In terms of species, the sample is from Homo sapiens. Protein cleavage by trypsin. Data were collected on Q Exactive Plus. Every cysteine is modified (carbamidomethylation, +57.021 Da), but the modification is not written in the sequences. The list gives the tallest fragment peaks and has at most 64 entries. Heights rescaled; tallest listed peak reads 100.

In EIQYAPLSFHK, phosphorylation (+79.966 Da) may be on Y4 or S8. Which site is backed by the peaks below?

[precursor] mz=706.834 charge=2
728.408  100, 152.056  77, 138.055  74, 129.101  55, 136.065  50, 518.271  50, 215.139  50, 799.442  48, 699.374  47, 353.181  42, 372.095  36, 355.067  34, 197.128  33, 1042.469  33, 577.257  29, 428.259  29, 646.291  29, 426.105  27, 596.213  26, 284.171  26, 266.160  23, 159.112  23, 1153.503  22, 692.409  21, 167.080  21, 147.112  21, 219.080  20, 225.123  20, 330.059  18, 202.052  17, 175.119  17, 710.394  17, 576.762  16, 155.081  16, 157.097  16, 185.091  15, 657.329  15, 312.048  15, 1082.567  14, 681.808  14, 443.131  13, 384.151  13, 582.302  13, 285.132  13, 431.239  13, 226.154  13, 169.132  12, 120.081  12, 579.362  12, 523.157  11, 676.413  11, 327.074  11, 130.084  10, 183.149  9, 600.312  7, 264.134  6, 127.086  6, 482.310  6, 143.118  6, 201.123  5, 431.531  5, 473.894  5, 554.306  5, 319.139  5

Result: site Y4, EIQY[Phospho]APLSFHK. Ion(s) y4 at 518.271, y6 at 728.408 and y7 at 799.442: match for Y4, no match for S8.

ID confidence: high, 99%
Marked peaks: imm. F (120.08), y1-H2O (129.10), y1-NH3 (130.08), y1 (147.11), a2 (215.14), b2-H2O (225.12), y2-H2O (266.16), y2 (284.17), b3-H2O (353.18), y3 (431.24), internal QY[Phospho]A (443.13), y4 (518.27), y9-H2O²⁺ (576.76), y9-NH3²⁺ (577.26), internal PLSFH (582.30), b4-H2O (596.21), y6-H2O (710.39), y6 (728.41), y7 (799.44), y8 (1042.47), y9-NH3 (1153.50)